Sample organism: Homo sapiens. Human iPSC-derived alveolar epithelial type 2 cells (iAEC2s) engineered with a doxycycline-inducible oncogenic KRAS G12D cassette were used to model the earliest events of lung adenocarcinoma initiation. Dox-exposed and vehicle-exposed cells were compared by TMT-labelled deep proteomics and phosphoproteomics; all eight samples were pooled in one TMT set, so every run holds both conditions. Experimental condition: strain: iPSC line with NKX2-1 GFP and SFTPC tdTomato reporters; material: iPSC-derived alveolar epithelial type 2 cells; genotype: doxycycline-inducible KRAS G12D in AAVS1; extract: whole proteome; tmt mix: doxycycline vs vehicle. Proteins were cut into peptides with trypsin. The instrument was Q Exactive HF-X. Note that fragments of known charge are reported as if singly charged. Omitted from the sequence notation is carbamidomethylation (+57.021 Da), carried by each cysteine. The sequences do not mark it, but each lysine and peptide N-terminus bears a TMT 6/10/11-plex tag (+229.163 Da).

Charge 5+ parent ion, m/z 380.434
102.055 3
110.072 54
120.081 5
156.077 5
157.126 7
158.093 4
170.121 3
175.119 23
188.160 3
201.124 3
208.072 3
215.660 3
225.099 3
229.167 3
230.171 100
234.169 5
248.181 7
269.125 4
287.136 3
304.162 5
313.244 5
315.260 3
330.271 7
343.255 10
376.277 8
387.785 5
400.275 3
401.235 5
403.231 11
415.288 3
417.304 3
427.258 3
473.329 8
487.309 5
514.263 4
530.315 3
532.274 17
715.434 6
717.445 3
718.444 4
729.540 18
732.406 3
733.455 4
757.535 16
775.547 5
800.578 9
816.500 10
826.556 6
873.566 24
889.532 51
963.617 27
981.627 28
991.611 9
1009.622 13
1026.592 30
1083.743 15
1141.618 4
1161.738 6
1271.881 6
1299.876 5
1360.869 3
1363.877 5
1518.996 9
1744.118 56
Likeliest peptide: IGKN[Deamidated]HKEVER
Reliability: very strong, 99%
Theoretical neutral mass: 1897.1354 Da; Explained intensity: 57%; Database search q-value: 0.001; Source protein: Tight junction protein 1 (TJP1, Q07157); Residues: 562-571; Organism: Homo sapiens; Order not fixed by the main ion series: none
Annotation: 230.17 = tag ion, 110.07 = imm H, 889.53 = y5, 1026.59 = y6, 981.63 = a5, 175.12 = y1, 729.54 = a3, 532.27 = y4, 757.54 = b3, 1009.62 = b5, 403.23 = y3, 343.26 = b1, 991.61 = b5-H2O, 304.16 = y2, 1141.62 = y7, 158.09 = y1-NH3, 514.26 = y4-H2O, 287.14 = y2-NH3, 400.28 = b2, 315.26 = a1, 530.32 = int(GKN[Deamidated]), 102.06 = imm E